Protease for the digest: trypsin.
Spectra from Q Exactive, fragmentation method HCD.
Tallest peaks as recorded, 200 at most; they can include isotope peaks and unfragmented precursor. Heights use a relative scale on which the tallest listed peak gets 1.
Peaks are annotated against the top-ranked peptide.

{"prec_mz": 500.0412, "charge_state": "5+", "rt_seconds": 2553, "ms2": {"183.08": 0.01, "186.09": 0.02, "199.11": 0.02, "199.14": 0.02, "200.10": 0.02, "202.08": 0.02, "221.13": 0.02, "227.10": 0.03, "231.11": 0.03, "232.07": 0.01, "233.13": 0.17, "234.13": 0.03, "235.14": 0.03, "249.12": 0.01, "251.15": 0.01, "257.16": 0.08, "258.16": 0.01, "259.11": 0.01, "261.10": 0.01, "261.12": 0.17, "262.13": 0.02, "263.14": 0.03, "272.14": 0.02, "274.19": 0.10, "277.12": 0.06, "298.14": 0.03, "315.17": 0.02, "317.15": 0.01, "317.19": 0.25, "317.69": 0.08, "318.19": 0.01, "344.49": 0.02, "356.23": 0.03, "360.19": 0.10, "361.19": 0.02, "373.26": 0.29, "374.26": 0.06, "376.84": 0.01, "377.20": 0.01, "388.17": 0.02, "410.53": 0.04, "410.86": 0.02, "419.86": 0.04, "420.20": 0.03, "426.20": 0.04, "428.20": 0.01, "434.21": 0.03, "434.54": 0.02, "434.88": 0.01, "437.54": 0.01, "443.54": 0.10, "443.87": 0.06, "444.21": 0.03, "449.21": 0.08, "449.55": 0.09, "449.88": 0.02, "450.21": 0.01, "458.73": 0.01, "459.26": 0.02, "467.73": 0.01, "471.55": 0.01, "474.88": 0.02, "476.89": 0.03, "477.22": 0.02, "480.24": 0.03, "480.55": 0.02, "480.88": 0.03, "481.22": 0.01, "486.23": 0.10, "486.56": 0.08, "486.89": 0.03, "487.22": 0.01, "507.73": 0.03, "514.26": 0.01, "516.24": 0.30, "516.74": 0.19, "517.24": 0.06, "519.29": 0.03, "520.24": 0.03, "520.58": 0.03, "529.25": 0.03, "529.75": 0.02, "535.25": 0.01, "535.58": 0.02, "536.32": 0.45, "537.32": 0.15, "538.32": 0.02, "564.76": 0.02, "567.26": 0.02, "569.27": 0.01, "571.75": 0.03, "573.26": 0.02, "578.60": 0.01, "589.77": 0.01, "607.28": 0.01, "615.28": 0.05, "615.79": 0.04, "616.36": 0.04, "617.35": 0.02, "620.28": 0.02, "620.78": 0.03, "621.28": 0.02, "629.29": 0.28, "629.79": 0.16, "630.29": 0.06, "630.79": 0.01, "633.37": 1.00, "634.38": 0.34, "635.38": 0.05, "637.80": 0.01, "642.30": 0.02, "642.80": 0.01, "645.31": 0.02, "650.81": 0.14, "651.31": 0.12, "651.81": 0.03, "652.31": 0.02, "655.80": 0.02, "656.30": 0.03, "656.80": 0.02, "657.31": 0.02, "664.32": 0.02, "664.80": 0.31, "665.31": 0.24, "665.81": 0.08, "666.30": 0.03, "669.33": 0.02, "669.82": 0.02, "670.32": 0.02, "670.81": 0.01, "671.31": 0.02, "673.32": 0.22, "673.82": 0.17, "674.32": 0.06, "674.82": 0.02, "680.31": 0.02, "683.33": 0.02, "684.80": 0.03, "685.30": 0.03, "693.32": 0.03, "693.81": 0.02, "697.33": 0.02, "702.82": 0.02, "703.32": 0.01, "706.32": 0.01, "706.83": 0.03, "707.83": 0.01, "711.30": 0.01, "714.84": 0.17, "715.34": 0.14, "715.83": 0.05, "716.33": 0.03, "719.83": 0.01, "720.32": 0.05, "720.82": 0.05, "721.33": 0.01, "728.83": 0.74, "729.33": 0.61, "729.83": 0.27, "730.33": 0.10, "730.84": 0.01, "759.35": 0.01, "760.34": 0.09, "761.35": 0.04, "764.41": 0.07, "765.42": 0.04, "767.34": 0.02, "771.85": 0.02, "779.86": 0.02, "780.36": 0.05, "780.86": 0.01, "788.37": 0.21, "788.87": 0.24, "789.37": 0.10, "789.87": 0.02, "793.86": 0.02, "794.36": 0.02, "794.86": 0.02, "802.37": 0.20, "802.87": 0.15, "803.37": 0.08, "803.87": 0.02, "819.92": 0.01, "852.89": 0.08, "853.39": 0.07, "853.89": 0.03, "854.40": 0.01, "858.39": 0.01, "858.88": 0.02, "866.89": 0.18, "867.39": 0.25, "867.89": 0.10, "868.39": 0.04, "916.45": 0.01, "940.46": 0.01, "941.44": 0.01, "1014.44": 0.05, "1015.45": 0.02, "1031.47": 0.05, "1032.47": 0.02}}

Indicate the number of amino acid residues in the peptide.
The peptide has 20 residues.

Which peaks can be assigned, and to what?
274.19  y2 +VR
373.26  y3 +V
536.32  y4 +Y
633.37  y5 +P
317.19  y5 2+
764.41  y6 +M
232.07  b2 +AC[+57.0215]
388.17  b3 +R
645.31  b5 +EK
760.34  b6 +D
458.73  b7 2+ +R
1031.47  b8 +D
516.24  b8 2+
344.49  b8 3+
564.76  b9 2+ +P
376.84  b9 3+
629.29  b10 2+ +E
419.86  b10 3+
664.80  b11 2+ +A
443.54  b11 3+
728.83  b12 2+ +Q
486.23  b12 3+
802.37  b13 2+ +F
866.89  b14 2+ +E
257.16  y2-NH3
356.23  y3-NH3
519.29  y4-NH3
1014.44  b8-NH3
507.73  b8-NH3 2+
620.28  b10-H2O 2+
655.80  b11-H2O 2+
719.83  b12-H2O 2+
720.32  b12-NH3 2+
199.11  internal PE-CO
199.14  internal VV
200.10  internal AQ
227.10  internal PE
233.13  internal PY-CO
235.14  internal YV-CO
249.12  internal FE-CO
259.11  internal FE-H2O
261.12  internal PY
263.14  internal YV
272.14  internal DR
277.12  internal FE
298.14  internal PEA
360.19  internal PYV
426.20  internal PEAQ
459.26  internal PYVV
573.26  internal PEAQF
234.13  internal PY-CO 13C
258.16  y2-NH3 13C
262.13  internal PY 13C
317.69  y5 2+ 13C
318.19  y5 2+ 13C2
361.19  internal PYV 13C
374.26  y3 13C
420.20  b10 3+ 13C
443.87  b11 3+ 13C
444.21  b11 3+ 13C2
486.56  b12 3+ 13C
486.89  b12 3+ 13C2
487.22  b12 3+ 13C3
516.74  b8 2+ 13C
517.24  b8 2+ 13C2
537.32  y4 13C
538.32  y4 13C2
629.79  b10 2+ 13C
630.29  b10 2+ 13C2
634.38  y5 13C
635.38  y5 13C2
656.30  b11-H2O 2+ 13C
656.80  b11-H2O 2+ 13C2
657.31  b11-H2O 2+ 13C3
665.31  b11 2+ 13C
665.81  b11 2+ 13C2
666.30  b11 2+ 13C3
720.82  b12-NH3 2+ 13C
721.33  b12-NH3 2+ 13C2
729.33  b12 2+ 13C
729.83  b12 2+ 13C2
730.33  b12 2+ 13C3
765.42  y6 13C
802.87  b13 2+ 13C
803.37  b13 2+ 13C2
803.87  b13 2+ 13C3
867.39  b14 2+ 13C
867.89  b14 2+ 13C2
868.39  b14 2+ 13C3
1015.45  b8-NH3 13C
1032.47  b8 13C

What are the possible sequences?
AC[+57.0215]REKDRDPEAQFEMPYVVR (99%)